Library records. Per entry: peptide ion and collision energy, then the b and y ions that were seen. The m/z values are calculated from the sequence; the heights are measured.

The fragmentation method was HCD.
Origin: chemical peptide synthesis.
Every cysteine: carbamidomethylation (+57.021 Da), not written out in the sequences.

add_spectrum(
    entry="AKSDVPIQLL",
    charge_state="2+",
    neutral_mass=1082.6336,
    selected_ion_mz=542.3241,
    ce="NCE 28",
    x=[132.1019, 200.1394, 245.1860, 299.6634, 373.2445, 402.1983, 420.2347, 476.7767, 501.2667, 583.3813, 598.3195, 711.4036, 839.4622, 952.5462],
    intensity=[38.0, 7.0, 53.0, 22.0, 8.0, 7.0, 33.0, 12.0, 46.0, 29.0, 14.0, 42.0, 100.0, 23.0],
    ion=["y1", "b2", "y2", "b6 2+", "y3", "b4", "b8 2+", "b9 2+", "b5", "y5", "b6", "b7", "b8", "b9"]
)

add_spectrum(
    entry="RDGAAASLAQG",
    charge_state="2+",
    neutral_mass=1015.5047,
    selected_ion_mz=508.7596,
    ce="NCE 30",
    x=[204.0979, 275.1350, 315.1537, 371.6957, 407.2143, 471.2310, 542.2681, 629.3002, 742.3842, 813.4213],
    intensity=[37.0, 10.0, 11.0, 18.0, 16.0, 8.0, 17.0, 62.0, 95.0, 100.0],
    ion=["y2", "y3", "b7 2+", "b8 2+", "b9 2+", "b5", "b6", "b7", "b8", "b9"]
)

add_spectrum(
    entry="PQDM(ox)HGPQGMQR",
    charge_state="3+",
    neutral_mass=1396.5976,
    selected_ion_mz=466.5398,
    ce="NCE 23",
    x=[175.1190, 226.1186, 313.1236, 341.1456, 341.6343, 358.6790, 387.1898, 454.1900, 455.7192, 482.7007, 491.2395, 529.2369, 586.7504, 625.2399, 650.7797, 682.2614, 716.3508, 773.3723],
    intensity=[6.0, 27.0, 18.0, 25.0, 32.0, 39.0, 95.0, 14.0, 7.0, 3.0, 33.0, 49.0, 100.0, 47.0, 60.0, 13.0, 27.0, 23.0],
    ion=["y1", "b2", "b5 2+", "b3", "b6 2+", "y6 2+", "y7 2+", "b8 2+", "y8 2+", "b9 2+", "y4", "y9 2+", "y10 2+", "b5", "y11 2+", "b6", "y6", "y7"]
)

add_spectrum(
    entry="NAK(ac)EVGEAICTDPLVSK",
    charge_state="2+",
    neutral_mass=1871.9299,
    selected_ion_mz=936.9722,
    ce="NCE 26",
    x=[147.1128, 186.0873, 234.1448, 333.2133, 356.1928, 446.2973, 485.2354, 543.3501, 584.3038, 641.3253, 658.3770, 759.4247, 770.3679, 841.4050, 844.4322, 919.4553, 954.4891, 1032.5394, 1103.5765, 1232.6191, 1289.6406, 1330.5944, 1388.7090, 1517.7516, 1639.7996],
    intensity=[3.0, 2.0, 25.0, 9.0, 70.0, 2.0, 63.0, 70.0, 26.0, 6.0, 9.0, 11.0, 9.0, 14.0, 12.0, 51.0, 8.0, 32.0, 38.0, 16.0, 100.0, 5.0, 41.0, 34.0, 2.0],
    ion=["y1", "b2", "y2", "y3", "b3", "y4", "b4", "y5", "b5", "b6", "y6", "y7", "b7", "b8", "y15 2+", "y8", "b9", "y9", "y10", "y11", "y12", "b12", "y13", "y14", "b15"]
)

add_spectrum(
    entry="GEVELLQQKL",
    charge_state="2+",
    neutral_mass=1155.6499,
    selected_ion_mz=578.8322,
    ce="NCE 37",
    x=[132.1019, 187.0713, 260.1969, 286.1397, 388.2554, 415.1823, 516.3140, 528.2664, 629.3981, 641.3505, 742.4822, 871.5247, 970.5931],
    intensity=[5.0, 100.0, 34.0, 28.0, 16.0, 13.0, 14.0, 7.0, 29.0, 2.0, 22.0, 18.0, 7.0],
    ion=["y1", "b2", "y2", "b3", "y3", "b4", "y4", "b5", "y5", "b6", "y6", "y7", "y8"]
)

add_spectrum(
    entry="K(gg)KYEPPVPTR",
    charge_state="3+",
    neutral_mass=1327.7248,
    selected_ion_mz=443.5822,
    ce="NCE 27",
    x=[175.1190, 187.1133, 276.1666, 285.1739, 332.1767, 333.7003, 371.2401, 373.2194, 380.7030, 429.2294, 472.2878, 478.7636, 534.3035, 543.8007, 569.3406, 663.3461, 666.3933, 760.3988, 956.5200, 958.4993],
    intensity=[6.0, 8.0, 2.0, 4.0, 3.0, 35.0, 3.0, 100.0, 32.0, 40.0, 12.0, 6.0, 2.0, 3.0, 47.0, 21.0, 13.0, 11.0, 2.0, 2.0],
    ion=["y1", "y3 2+", "y2", "y5 2+", "b4 2+", "y6 2+", "b2", "y3", "b5 2+", "b6 2+", "y4", "b7 2+", "b3", "y9 2+", "y5", "b4", "y6", "b5", "b7", "y8"]
)

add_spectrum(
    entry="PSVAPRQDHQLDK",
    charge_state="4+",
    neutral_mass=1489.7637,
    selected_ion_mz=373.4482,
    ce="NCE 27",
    x=[147.1128, 185.0921, 262.1397, 284.1605, 320.6743, 330.1702, 355.1976, 372.8564, 375.2238, 379.5317, 403.2108, 426.2221, 436.2336, 448.8933, 465.2443, 494.7516, 503.2824, 558.7809, 568.7940, 604.3126, 640.3413, 653.8467, 851.4370],
    intensity=[15.0, 8.0, 18.0, 4.0, 4.0, 4.0, 3.0, 12.0, 14.0, 6.0, 14.0, 11.0, 9.0, 9.0, 16.0, 10.0, 8.0, 3.0, 43.0, 100.0, 6.0, 8.0, 5.0],
    ion=["y1", "b2", "y2", "b3", "y5 2+", "b9 3+", "b4", "b10 3+", "y3", "y9 3+", "y10 3+", "b8 2+", "y11 3+", "b12 3+", "y12 3+", "b9 2+", "y4", "b10 2+", "y9 2+", "y10 2+", "y5", "y11 2+", "b8"]
)

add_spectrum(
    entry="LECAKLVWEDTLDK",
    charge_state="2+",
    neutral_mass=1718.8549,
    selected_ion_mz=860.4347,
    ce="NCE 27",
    x=[147.1128, 243.1339, 262.1397, 375.2238, 403.1646, 474.2017, 476.2715, 591.2985, 602.2966, 623.8375, 659.3561, 673.3265, 715.3807, 720.3410, 739.3714, 787.3820, 803.8927, 814.4492, 906.4203, 1000.5284, 1005.4888, 1118.5729, 1129.5710, 1244.5980, 1246.6677, 1317.7048, 1345.6456, 1458.7297, 1477.7356, 1573.7567],
    intensity=[20.0, 16.0, 34.0, 8.0, 36.0, 25.0, 39.0, 19.0, 22.0, 5.0, 3.0, 3.0, 51.0, 22.0, 100.0, 2.0, 25.0, 67.0, 94.0, 15.0, 67.0, 82.0, 13.0, 16.0, 27.0, 19.0, 5.0, 5.0, 10.0, 6.0],
    ion=["y1", "b2", "y2", "y3", "b3", "b4", "y4", "y5", "b5", "y10 2+", "y11 2+", "b11 2+", "b6", "y6", "y12 2+", "b13 2+", "y13 2+", "b7", "y7", "b8", "y8", "y9", "b9", "b10", "y10", "y11", "b11", "b12", "y12", "b13"]
)